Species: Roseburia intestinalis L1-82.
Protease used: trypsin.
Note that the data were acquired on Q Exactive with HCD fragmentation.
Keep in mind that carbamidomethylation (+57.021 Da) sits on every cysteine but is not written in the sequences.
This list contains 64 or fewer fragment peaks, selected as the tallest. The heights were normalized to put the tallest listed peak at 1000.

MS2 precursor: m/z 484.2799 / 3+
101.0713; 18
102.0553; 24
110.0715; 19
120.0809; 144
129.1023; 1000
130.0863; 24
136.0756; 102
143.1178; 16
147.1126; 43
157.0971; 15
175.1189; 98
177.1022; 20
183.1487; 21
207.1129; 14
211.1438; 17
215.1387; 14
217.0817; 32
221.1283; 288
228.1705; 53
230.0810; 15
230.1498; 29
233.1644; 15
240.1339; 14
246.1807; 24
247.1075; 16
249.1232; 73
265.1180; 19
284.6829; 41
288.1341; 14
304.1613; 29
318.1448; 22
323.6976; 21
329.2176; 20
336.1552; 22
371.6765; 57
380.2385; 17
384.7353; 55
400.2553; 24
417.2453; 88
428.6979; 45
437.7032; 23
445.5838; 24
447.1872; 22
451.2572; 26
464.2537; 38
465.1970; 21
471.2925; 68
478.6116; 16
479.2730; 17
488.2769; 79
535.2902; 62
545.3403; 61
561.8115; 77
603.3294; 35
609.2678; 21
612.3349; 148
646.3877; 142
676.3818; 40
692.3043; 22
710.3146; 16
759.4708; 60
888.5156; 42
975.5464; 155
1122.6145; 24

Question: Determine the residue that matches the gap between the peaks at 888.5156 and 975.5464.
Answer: Delta = 87.0308; match: serine (S) (residue mass 87.0320).

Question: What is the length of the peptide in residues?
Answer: 12 amino acid residues.

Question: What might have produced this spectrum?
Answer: VKTFSEITKLER 99%

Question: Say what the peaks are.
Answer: 102.06 (immonium E); 120.08 (immonium F); 175.12 (y1); 211.14 (b2-NH3); 228.17 (b2); 304.16 (y2); 318.14 (int(TFS-H2O)); 323.70 (y5^2+); 329.22 (b3); 336.16 (int(TFS)); 380.24 (y6^2+); 417.25 (y3); 451.26 (y11^3+); 464.25 (int(KTFS)); 465.20 (int(TFSE)); 479.27 (y8-H2O^2+); 488.28 (y8^2+); 545.34 (y4); 561.81 (y9^2+); 603.33 (y10-H2O^2+); 612.33 (y10^2+); 646.39 (y5); 676.38 (y11^2+); 759.47 (y6); 888.52 (y7); 975.55 (y8); 1122.61 (y9)